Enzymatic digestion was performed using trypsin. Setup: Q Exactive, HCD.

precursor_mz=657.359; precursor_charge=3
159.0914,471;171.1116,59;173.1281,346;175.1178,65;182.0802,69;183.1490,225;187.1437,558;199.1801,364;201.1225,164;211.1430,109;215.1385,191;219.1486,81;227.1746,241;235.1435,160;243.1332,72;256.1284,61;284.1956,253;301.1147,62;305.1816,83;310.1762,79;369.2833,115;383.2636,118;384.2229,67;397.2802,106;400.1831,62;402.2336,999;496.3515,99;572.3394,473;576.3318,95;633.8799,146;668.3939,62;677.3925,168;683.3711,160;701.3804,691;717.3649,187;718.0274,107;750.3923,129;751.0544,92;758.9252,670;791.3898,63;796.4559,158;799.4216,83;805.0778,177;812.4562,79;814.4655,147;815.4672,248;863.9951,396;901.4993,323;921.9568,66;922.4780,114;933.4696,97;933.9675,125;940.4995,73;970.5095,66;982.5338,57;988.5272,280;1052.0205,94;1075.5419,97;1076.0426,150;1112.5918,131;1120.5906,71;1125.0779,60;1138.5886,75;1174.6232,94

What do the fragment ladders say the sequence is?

Precursor record: m/z 657.359 | charge 3+ | neutral mass 1969.055 Da.

y series from the C-terminal end, starting value H2O + H+ (19.018):
y? 305.1816: +286.1638 = a gap that this step does not resolve
y? 402.2336: +97.0520 = P
y? 572.3394: +170.1058 = a mass that would fit A + V, or G + L/I
y? 701.3804: +129.0410 = E
y? 814.4655: +113.0851 = L/I
y? 901.4993: +87.0338 = S
y? 988.5272: +87.0279 = S
Delta mass, final y ion to intact peptide (MH+): 981.54 = a gap that this step does not resolve

For the b series, read from the N-terminus and start from a proton (1.007):
b2 227.1746: +226.1673 = tentatively L/I + L/I
b3 284.1956: +57.0210 = G
b4 397.2802: +113.0846 = L/I
b5 496.3515: +99.0713 = V
b7 668.3939: +172.0424 = a mass that would fit D + G
b8 796.4559: +128.0620 = Q
b9 982.5338: +186.0779 = W

Sequence with mass gaps: <226.1673>GLV<172.0424>QWSSLE<170.1058>P<286.1638>. Read L as L or I.

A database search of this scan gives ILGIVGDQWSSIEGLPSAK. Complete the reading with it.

IL weighs 226.168, for the gap of 226.1673.
GD weighs 172.048, for the gap of 172.0424.
GL weighs 170.106, for the gap of 170.1058.
SAK weighs 286.164, for the gap of 286.1638.
Peptide mass: 1969.052 Da (calculated).

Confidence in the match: 0.99
Peak assignments: 305.1816 -> y(3) +SAK, 402.2336 -> y(4) +P, 572.3394 -> y(6) +GL, 701.3804 -> y(7) +E, 814.4655 -> y(8) +I, 901.4993 -> y(9) +S, 988.5272 -> y(10) +S, 227.1746 -> b(2) +IL, 284.1956 -> b(3) +G, 397.2802 -> b(4) +I, 496.3515 -> b(5) +V, 668.3939 -> b(7) +GD, 796.4559 -> b(8) +Q, 982.5338 -> b(9) +W, 201.1225 -> y(2)-17, 384.2229 -> y(4)-18, 683.3711 -> y(7)-18, 970.5095 -> y(10)-18, 1138.5886 -> b(11)-18, 199.1801 -> a(2), 369.2833 -> a(4), 171.1116 -> internal LG, 183.1490 -> internal LP-28, 211.1430 -> internal LP, 215.1385 -> internal IE-28, 243.1332 -> internal IE, 256.1284 -> internal PSA, 301.1147 -> internal GDQ, 383.2636 -> internal LGIV, 400.1831 -> internal VGDQ, 159.0914 -> imm W